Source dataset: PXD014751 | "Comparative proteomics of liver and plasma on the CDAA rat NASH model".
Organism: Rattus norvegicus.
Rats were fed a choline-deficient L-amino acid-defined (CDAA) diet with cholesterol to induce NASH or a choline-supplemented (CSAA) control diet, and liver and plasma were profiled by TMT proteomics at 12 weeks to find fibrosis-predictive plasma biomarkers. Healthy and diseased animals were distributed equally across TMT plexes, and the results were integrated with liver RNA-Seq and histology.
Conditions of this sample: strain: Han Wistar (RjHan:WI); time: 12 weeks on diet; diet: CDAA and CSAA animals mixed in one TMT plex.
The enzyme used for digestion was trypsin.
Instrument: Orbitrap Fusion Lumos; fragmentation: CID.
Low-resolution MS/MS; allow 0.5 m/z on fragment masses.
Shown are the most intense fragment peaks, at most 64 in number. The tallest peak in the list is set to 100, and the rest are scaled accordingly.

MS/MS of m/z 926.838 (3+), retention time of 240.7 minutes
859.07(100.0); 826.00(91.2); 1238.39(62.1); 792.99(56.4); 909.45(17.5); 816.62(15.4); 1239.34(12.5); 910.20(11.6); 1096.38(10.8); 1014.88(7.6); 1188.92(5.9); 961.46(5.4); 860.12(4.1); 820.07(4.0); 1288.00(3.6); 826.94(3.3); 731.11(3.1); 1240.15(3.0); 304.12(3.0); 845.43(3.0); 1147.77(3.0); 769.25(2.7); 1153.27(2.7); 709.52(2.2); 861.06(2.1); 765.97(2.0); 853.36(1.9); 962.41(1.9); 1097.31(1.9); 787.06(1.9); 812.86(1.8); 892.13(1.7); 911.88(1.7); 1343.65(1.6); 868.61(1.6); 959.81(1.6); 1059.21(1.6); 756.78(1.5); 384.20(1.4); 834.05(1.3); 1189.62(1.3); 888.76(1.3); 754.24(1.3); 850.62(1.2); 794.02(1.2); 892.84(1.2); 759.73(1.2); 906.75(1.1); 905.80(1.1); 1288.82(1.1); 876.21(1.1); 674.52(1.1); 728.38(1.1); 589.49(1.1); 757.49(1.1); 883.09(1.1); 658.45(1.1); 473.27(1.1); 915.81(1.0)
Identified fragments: y2 +VW = 304.12, y8 = 961.46, y10 +GE = 1147.77, b8^2+ = 709.52, b10^2+ +LT = 816.62, b11^2+ +G = 845.43, b12^2+ +E = 909.45, b14^2+ +PL = 1014.88, b15^2+ +Y = 1096.38, b16^2+ +N = 1153.27, b17^2+ +A = 1188.92, b18^2+ +V = 1238.39, b19^2+ +V = 1288.00, y8 M+1 = 962.41
Candidates:
- [TMT6plex]-ETTVVWDK[TMT6plex]LTGEPLYNAVVW (99%)
Mods: a TMT 6/10/11-plex tag on the N-terminus and a TMT 6/10/11-plex tag on K8
Calculated monoisotopic mass: 2777.5046 Da
Backbone bonds with an ion: 10 of 19
Source protein: Glycerol kinase (Gk, Q63060)
Protein positions: 95-114
Species: Rattus norvegicus
Precursor neutral mass: 2777.492 Da
Peptide ends: one end was not made by the enzyme